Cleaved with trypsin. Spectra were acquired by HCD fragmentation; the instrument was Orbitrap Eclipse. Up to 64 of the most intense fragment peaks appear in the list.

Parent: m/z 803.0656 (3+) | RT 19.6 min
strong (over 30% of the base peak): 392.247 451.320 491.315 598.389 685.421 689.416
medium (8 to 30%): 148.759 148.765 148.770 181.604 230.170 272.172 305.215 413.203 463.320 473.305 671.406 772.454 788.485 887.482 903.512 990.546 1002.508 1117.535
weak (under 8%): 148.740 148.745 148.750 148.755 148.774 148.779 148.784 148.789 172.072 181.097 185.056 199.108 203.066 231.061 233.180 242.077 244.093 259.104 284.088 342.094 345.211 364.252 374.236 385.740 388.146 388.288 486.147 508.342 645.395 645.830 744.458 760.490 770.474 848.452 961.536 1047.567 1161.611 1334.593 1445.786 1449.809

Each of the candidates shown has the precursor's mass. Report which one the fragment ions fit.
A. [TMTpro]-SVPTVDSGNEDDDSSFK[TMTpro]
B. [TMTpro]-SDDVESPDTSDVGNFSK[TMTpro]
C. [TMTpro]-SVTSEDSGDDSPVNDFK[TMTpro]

Best fit: A

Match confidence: near certain
Ion assignments: 451.320 = y1; 598.389 = y2; 685.421 = y3; 772.454 = y4; 887.482 = y5; 1002.508 = y6; 1117.535 = y7; 392.247 = b1; 491.315 = b2; 689.416 = b4; 788.485 = b5; 903.512 = b6; 990.546 = b7; 1047.567 = b8; 1161.611 = b9; 473.305 = b2-H2O; 671.406 = b4-H2O; 770.474 = b5-H2O; 364.252 = a1; 463.320 = a2; 760.490 = a5; 172.072 = internal-GN; 181.097 = internal-PT-H2O; 185.056 = internal-DS-H2O; 199.108 = internal-PT; 203.066 = internal-DS; 231.061 = internal-DD; 244.093 = internal-NE; 259.104 = internal-SGN; 388.146 = internal-SGNE; 413.203 = internal-PTVD; 305.215 = cleaved tag